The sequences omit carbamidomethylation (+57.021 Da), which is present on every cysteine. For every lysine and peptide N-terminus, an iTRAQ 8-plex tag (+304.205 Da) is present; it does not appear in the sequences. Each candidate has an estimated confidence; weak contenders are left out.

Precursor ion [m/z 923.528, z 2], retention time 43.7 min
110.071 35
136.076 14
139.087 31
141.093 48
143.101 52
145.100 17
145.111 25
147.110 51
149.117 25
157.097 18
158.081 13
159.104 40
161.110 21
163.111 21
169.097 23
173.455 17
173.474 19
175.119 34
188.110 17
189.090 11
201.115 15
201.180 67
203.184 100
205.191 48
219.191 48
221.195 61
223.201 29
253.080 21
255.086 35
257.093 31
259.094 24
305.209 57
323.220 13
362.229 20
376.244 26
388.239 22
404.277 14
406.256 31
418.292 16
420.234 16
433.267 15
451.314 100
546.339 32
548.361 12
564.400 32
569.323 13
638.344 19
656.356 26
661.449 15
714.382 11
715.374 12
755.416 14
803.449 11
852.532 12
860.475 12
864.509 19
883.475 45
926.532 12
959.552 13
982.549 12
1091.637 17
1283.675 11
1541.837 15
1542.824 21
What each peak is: y1 (451.314) | y2 (564.400) | y5 (864.509) | y7 (1091.637) | b1 (406.256) | b2 (569.323) | b3 (656.356) | b4 (755.416) | b5 (883.475) | b6 (982.549) | b3-H2O (638.344) | imm Y (136.076)
Putative peptide: TYSVQVGQDLK
ID confidence: very strong
Elemental formula: C68[13C]14H136N20[15N]2O25
Calculated mass: 1845.0457 Da
Share of listed intensity explained: 20%
Bonds covered: 8 of 10
Measured neutral mass: 1845.041 Da
Termini: one end was not made by the enzyme
Order not fixed by the main ion series: G7-D9

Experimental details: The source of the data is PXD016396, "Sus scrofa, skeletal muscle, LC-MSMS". The material is from Sus scrofa domesticus. The sample: run type: fraction series; strain: Duroc x Landrace x Large White crossbred; material: longissimus dorsi skeletal muscle; multiplexed diets: control (1.31% lysine), lysine deficiency (0.83% lysine), lysine rescue, pooled reference; fraction: 14. The peptides result from digestion with trypsin. Spectra were recorded on Orbitrap Fusion using HCD fragmentation.